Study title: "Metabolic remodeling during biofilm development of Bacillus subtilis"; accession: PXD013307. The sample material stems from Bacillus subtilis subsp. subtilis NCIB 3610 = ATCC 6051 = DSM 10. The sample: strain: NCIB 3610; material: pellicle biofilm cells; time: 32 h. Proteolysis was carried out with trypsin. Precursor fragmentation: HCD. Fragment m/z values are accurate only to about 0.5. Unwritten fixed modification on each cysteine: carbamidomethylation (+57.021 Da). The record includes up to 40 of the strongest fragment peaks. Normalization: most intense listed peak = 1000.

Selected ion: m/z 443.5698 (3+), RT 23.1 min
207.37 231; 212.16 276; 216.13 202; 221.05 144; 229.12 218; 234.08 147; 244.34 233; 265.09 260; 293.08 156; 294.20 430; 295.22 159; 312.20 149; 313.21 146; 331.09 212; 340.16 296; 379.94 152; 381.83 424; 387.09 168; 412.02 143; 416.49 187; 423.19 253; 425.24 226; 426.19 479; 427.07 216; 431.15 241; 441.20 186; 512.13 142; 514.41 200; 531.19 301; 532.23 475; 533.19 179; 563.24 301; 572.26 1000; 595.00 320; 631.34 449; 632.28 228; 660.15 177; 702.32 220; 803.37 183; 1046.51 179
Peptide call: VSPGGQTAVTHFK
Posterior probability: 99%
Modified residues: none; Monoisotopic mass: 1327.6884 Da; Bond coverage: 7 of 12; Protein match: Uncharacterized RNA pseudouridine synthase YhcT (yhcT, P54604); Position in protein: 201-213; Taxon: Bacillus subtilis; Precursor neutral mass: 1327.688 Da; Order taken from the database: V1-S2, P3-Q6, F12-K13
Interpreted peaks:
294.20: y2 +FK
431.15: y3 +H
216.13: y3^2
532.23: y4 +T
631.34: y5 +V
702.32: y6 +A
803.37: y7 +T
572.26: y11^2
381.83: y11^3
514.41: y10-H2O^2
533.19: y4 iso1
632.28: y5 iso1